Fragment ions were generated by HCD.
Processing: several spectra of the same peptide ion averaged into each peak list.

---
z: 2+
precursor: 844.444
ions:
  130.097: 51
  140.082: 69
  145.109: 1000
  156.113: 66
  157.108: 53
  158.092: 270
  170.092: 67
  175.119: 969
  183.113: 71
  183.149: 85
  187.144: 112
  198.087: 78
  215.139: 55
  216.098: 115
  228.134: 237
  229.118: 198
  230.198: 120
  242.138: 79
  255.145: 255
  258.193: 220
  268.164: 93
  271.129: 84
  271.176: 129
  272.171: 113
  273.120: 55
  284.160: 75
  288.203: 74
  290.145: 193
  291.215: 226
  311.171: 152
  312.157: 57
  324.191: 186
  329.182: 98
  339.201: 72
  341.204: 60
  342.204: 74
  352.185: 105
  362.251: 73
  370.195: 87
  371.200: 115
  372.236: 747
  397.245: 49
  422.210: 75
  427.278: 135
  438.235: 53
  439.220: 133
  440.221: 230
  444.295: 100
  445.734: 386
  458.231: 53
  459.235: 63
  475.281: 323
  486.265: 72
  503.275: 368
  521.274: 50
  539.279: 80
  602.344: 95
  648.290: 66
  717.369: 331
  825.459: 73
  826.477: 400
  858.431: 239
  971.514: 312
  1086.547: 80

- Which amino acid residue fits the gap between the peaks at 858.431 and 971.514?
  The residue matching the gap of 113.083 is leucine or isoleucine (L/I), residue mass 113.084.

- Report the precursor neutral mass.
  1686.873 Da, where the mass equals 2 times (m/z − 1.00728).

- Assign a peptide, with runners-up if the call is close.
  - [iTRAQ4plex]-INMVDLPLGATEDR - very high

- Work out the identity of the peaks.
  whole tag = 145.109, y(1)-H2O+ = 157.108, y(1)-NH3+ = 158.092, y(1)+ = 175.119, int. DL = 229.118, a(1)+ = 230.198, b(1)+ = 258.193, int. PLG = 268.164, y(2)-NH3+ = 273.120, y(2)+ = 290.145, int. PLGA = 339.201, b(2)+ = 372.236, a(3)+ = 475.281, y(9)++ = 486.265, b(3)+ = 503.275, b(4)+ = 602.344, y(6)+ = 648.290, b(5)+ = 717.369, y(8)+ = 858.431, y(9)+ = 971.514, y(10)+ = 1086.547